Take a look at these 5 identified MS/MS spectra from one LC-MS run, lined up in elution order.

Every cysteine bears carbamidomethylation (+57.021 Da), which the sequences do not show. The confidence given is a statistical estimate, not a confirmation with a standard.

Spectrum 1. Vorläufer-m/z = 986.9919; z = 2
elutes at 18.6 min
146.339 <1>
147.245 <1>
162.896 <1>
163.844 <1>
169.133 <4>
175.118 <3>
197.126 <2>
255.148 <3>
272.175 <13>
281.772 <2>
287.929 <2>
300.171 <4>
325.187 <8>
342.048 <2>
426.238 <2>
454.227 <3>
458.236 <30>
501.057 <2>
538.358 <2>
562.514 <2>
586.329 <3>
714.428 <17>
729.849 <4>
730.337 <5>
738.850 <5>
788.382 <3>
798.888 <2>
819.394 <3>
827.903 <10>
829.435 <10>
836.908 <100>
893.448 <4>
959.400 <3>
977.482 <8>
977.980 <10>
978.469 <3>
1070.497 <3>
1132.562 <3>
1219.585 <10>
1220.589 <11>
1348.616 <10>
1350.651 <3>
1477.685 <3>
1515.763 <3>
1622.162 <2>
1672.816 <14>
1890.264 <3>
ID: WLPVQESSTDDKKPGER as its M+1 isotope (90%)
Mods: none; Monoisotopic mass: 1970.9698 Da; Protein match: Signal peptidase complex subunit 1 (SPCS1, Q9Y6A9); Residues: 144-160
Identified fragments:
175.118  y1 +R
458.236  y4 +PGE
586.329  y5 +K
714.428  y6 +K
1132.562  y10
1219.585  y11 +S
1348.616  y12 +E
738.850  y13^2 +Q
788.382  y14^2 +V
1672.816  y15 +P
836.908  y15^2
893.448  y16^2 +L
300.171  b2 +WL
729.849  y13-H2O^2
730.337  y13-NH3^2
827.903  y15-H2O^2
272.175  a2
977.482  prec-H2O^2
977.980  prec-NH3^2
169.133  internal-PV-CO
197.126  internal-PV
325.187  internal-PVQ
454.227  internal-PVQE
1220.589  y11 isotope

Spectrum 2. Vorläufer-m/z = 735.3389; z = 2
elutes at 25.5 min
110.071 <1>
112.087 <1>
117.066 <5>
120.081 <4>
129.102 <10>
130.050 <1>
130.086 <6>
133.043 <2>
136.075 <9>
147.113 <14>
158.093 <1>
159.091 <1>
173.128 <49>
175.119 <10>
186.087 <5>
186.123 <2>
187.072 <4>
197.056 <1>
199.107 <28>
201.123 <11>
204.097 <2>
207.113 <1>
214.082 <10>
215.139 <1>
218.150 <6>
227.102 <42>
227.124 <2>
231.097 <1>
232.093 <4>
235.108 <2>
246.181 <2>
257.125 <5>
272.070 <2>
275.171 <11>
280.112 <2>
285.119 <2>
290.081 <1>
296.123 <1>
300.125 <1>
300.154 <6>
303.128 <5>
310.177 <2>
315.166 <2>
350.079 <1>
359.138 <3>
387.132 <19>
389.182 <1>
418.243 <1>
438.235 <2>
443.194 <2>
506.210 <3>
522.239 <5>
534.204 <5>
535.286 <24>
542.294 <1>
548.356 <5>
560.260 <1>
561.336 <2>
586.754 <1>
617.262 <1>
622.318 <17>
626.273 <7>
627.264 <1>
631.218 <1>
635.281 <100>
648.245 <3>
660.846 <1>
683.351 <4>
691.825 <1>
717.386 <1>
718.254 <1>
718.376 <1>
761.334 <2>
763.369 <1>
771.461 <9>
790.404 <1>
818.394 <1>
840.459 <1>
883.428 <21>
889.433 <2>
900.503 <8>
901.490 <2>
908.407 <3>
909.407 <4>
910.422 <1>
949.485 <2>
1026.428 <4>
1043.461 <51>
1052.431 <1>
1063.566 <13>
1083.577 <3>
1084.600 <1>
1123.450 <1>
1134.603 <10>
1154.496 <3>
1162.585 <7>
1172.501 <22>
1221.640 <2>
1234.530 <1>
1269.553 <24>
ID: SLPECFNSPYGAK (99%)
Mods: only the fixed ones; Monoisotopic mass: 1468.6657 Da; Protein match: Omega-amidase NIT2 (NIT2, Q9NQR4); Residues: 40-52
Identified fragments:
147.113  y1 +K
218.150  y2 +A
275.171  y3 +G
438.235  y4 +Y
535.286  y5 +P
622.318  y6 +S
883.428  y8 +FN
1043.461  y9 +C
522.239  y9^2
1172.501  y10 +E
586.754  y10^2
1269.553  y11 +P
635.281  y11^2
691.825  y12^2 +L
201.123  b2 +SL
129.102  y1-H2O
130.086  y1-NH3
1026.428  y9-NH3
1154.496  y10-H2O
626.273  y11-H2O^2
173.128  a2
199.107  internal-PE-CO
227.102  internal-PE
272.070  internal-EC-H2O
290.081  internal-EC
387.132  internal-PEC
389.182  internal-PYGA
534.204  internal-PECF
648.245  internal-PECFN
120.081  immonium F
133.043  immonium C(cam)
136.075  immonium Y

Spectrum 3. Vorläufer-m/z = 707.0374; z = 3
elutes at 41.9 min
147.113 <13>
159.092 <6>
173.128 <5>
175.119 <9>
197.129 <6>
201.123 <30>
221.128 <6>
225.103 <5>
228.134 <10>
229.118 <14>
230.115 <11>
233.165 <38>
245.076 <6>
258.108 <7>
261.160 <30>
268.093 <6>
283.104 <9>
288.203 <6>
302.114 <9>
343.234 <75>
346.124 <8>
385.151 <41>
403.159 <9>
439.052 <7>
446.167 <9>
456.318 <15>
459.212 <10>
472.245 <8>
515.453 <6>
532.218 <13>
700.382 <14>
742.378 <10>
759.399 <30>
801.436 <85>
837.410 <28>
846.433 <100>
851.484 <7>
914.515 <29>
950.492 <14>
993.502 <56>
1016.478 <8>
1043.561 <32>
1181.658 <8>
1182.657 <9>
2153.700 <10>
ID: LFLNETQTQEITEDIPVK as its M+1 isotope (90%)
Mods: none; Monoisotopic mass: 2117.0892 Da; Protein match: Isoleucine--tRNA ligase, cytoplasmic (IARS1, P41252); Residues: 1227-1244
Identified fragments:
147.113  y1 +K
343.234  y3 +PV
456.318  y4 +I
700.382  y6 +ED
801.436  y7 +T
914.515  y8 +I
1043.561  y9 +E
261.160  b2 +LF
846.433  b7
742.378  y13-H2O^2
233.165  a2
197.129  internal-PV
201.123  internal-DI-CO
228.134  internal-LN
229.118  internal-DI
230.115  internal-TQ
245.076  internal-ED
258.108  internal-QE
346.124  internal-TED
459.212  internal-ITED

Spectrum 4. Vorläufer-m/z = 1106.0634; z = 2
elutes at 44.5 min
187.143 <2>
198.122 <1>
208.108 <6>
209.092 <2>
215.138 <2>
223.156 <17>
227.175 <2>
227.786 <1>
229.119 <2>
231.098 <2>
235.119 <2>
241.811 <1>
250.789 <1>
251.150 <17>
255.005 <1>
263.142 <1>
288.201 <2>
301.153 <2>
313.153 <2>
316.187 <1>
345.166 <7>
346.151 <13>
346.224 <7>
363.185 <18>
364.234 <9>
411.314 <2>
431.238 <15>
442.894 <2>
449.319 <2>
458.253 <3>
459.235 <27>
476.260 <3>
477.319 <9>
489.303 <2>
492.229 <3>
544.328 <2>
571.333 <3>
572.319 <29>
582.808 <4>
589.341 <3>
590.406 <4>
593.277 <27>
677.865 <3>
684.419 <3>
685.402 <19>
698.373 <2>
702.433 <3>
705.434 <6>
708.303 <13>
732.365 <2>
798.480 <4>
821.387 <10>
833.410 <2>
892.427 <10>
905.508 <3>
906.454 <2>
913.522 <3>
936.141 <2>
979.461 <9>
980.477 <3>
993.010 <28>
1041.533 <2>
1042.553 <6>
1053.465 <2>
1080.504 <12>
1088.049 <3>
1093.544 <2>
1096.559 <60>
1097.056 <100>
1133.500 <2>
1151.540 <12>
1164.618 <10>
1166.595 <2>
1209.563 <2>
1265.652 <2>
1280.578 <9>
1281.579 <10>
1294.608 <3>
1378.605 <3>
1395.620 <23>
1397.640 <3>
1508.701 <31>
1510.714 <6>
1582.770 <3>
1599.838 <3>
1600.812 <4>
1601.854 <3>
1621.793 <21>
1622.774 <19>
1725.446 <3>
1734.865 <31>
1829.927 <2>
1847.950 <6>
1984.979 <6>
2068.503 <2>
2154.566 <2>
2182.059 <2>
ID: QPHILLLDEATSALDTESEK as its M+1 isotope (90%)
Mods: none; Monoisotopic mass: 2209.1114 Da; Protein match: ATP-dependent translocase ABCB1 (ABCB1, P08183); Residues: 1193-1212
Identified fragments:
492.229  y4
593.277  y5 +T
708.303  y6 +D
821.387  y7 +L
892.427  y8 +A
979.461  y9 +S
1080.504  y10 +T
1151.540  y11 +A
1280.578  y12 +E
1395.620  y13 +D
1508.701  y14 +L
1621.793  y15 +L
1734.865  y16 +L
1984.979  y18 +HI
993.010  y18^2
1041.533  y19^2 +P
363.185  b3 +QPH
476.260  b4 +I
589.341  b5 +L
702.433  b6 +L
1847.950  b17
1378.605  y13-NH3
208.108  b2-H2O
209.092  b2-NH3
345.166  b3-H2O
346.151  b3-NH3
458.253  b4-H2O
459.235  b4-NH3
571.333  b5-H2O
572.319  b5-NH3
684.419  b6-H2O
685.402  b6-NH3
798.480  b7-NH3
913.522  b8-NH3
1042.553  b9-NH3
1599.838  b15-H2O
1600.812  b15-NH3
1829.927  b17-H2O
198.122  a2
1096.559  prec-H2O^2
1097.056  prec-NH3^2
223.156  internal-HI-CO
227.175  internal-IL
229.119  internal-LD
231.098  internal-TE
235.119  internal-PH
251.150  internal-HI
364.234  internal-HIL
477.319  internal-HILL
1281.579  y12 isotope

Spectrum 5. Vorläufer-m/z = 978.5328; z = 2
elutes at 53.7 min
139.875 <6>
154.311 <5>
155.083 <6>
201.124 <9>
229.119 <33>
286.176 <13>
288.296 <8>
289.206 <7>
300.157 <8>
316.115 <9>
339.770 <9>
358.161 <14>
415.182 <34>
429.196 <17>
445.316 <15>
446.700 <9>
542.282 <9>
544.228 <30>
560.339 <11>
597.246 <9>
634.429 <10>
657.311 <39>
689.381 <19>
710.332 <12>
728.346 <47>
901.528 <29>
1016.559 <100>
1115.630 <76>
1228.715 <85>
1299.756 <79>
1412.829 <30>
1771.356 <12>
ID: DLADELALVDVIEDKLKG (99%)
Mods: none; Monoisotopic mass: 1955.0463 Da; Protein match: L-lactate dehydrogenase A chain (LDHA, P00338); Residues: 43-60
Identified fragments:
445.316  y4
560.339  y5 +D
689.381  y6 +E
901.528  y8 +VI
1016.559  y9 +D
1115.630  y10 +V
1228.715  y11 +L
1299.756  y12 +A
1412.829  y13 +L
229.119  b2 +DL
300.157  b3 +A
415.182  b4 +D
544.228  b5 +E
657.311  b6 +L
728.346  b7 +A
710.332  b7-H2O
201.124  a2
316.115  internal-ADE
358.161  internal-DEL
429.196  internal-LADE

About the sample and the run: Organism of origin: Homo sapiens. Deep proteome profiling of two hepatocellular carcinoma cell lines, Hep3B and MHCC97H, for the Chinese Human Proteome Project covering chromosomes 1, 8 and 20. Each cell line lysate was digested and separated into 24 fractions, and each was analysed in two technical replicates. Sample conditions: run type: fraction series; strain: Hep3B; material: cells; health: hepatocellular carcinoma; method: Q Exactive, data-dependent LC-MS/MS; fraction: fraction 4. Precursors were fragmented using HCD.